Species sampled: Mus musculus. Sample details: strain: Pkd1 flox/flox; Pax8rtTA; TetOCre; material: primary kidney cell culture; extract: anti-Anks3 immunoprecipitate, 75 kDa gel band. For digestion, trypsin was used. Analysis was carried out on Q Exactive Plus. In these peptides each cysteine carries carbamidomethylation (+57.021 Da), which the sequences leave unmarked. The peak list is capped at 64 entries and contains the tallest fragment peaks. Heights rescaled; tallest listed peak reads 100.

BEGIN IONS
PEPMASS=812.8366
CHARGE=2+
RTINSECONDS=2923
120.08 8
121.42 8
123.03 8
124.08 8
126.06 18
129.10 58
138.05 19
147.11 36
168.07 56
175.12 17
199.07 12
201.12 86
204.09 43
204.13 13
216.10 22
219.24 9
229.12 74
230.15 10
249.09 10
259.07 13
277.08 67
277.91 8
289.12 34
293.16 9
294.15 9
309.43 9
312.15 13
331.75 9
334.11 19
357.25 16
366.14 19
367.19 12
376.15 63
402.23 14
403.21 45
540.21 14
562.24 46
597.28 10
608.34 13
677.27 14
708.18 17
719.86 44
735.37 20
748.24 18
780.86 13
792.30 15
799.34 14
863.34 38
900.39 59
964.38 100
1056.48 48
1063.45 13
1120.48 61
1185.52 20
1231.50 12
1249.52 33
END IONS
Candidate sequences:
1. DIM[Oxidation]EGVTADDHMM[Oxidation]K, 0.80
2. DIM[Oxidation]EGVTADDHM[Oxidation]MK, 0.15
The peaks do not settle the modification site.
Explained peaks (top candidate):
m/z 129.10: y1-H2O
m/z 147.11: y1
m/z 201.12: a2
m/z 229.12: b2
m/z 230.15: y2-CH4SO
m/z 249.09: int M[Oxidation]E-CO
m/z 259.07: int M[Oxidation]E-H2O
m/z 277.08: int M[Oxidation]E
m/z 294.15: y2
m/z 312.15: b3-CH4SO
m/z 334.11: int M[Oxidation]EG
m/z 376.15: b3
m/z 562.24: y4
m/z 677.27: y5
m/z 792.30: y6
m/z 799.34: y7-CH4SO
m/z 863.34: y7
m/z 900.39: y8-CH4SO
m/z 964.38: y8
m/z 1063.45: y9
m/z 1120.48: y10
m/z 1185.52: y11-CH4SO
m/z 1231.50: y11-H2O
m/z 1249.52: y11